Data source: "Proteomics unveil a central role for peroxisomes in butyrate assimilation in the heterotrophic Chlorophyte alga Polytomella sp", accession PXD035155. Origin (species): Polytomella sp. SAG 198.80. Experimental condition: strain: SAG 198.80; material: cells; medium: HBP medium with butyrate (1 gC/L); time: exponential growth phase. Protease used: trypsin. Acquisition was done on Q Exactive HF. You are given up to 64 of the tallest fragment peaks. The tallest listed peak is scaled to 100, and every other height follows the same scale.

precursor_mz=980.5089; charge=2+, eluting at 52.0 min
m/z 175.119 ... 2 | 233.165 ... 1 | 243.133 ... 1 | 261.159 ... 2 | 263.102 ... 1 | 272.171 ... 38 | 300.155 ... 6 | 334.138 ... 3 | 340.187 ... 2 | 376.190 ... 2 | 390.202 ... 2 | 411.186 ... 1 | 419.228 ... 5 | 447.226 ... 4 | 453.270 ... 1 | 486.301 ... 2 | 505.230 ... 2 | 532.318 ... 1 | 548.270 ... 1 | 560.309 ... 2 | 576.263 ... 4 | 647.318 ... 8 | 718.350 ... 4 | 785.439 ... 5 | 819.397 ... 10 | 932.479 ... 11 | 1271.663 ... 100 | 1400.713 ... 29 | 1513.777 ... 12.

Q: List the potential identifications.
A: LADFLEPEIITAPYDPR (very high)

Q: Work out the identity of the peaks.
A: 175.119: y1 | 233.165: int. FL-CO | 243.133: int. LE | 261.159: int. FL | 263.102: int. DF | 272.171: y2 | 300.155: b3 | 334.138: int. ADF | 340.187: int. LEP | 390.202: int. FLE | 419.228: a4 | 447.226: b4 | 453.270: int. PEII | 505.230: int. DFLE | 560.309: b5 | 647.318: y5 | 718.350: y6 | 819.397: y7 | 932.479: y8 | 1271.663: y11 | 1400.713: y12 | 1513.777: y13

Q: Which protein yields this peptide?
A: Uncharacterized protein (PPAR00522_LOCUS17535, A0A7S0VJ52, Polytomella parva), residues 44 to 60 (not unique: other genes encoding it, 1).

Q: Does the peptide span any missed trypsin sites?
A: It has none.

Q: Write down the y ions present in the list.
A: y1, y2, y5, y6, y7, y8, y11, y12 and y13.